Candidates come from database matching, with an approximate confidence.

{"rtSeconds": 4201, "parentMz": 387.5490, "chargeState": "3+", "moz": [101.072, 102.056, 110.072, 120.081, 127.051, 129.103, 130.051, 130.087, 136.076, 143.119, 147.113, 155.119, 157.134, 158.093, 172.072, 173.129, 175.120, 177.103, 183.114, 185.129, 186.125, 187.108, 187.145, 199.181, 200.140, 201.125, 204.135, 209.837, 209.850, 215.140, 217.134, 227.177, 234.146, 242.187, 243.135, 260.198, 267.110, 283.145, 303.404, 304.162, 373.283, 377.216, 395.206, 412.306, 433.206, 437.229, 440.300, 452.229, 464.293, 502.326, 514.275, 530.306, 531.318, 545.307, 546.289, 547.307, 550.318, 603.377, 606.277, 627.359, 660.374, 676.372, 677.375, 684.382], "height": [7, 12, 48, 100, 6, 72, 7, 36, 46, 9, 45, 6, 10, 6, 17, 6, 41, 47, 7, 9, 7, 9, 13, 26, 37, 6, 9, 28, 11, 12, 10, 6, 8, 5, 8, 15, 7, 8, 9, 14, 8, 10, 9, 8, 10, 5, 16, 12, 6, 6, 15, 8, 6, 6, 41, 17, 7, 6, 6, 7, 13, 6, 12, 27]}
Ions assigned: 147.11 [y(1)]; 260.20 [y(2)]; 373.28 [y(3)]; 187.15 [y(3)^2]; 502.33 [y(4)]; 603.38 [y(5)]; 130.05 [b(1)]; 267.11 [b(2)]; 395.21 [b(3)]; 129.10 [y(1)-18]; 130.09 [y(1)-17]; 242.19 [y(2)-18]; 102.06 [a(1)]; 110.07 [imm(H)]; 136.08 [imm(Y)]
Call: [+42.0106]-SHKYTELIK, probability 0.99
PTMs: acetylation on the N-terminus; Molecular formula: C53H85N13O16; Calculated monoisotopic mass: 1159.6237 Da; Precursor mass error: +1.2 ppm; Explained intensity: 32%; Bond coverage: 8 of 8; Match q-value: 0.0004; Source protein: Small ribosomal subunit protein mS33 (mRpS33, Q9VEV5)

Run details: Origin (species): Drosophila melanogaster. For digestion, trypsin was used. The peptide ions were fragmented by HCD.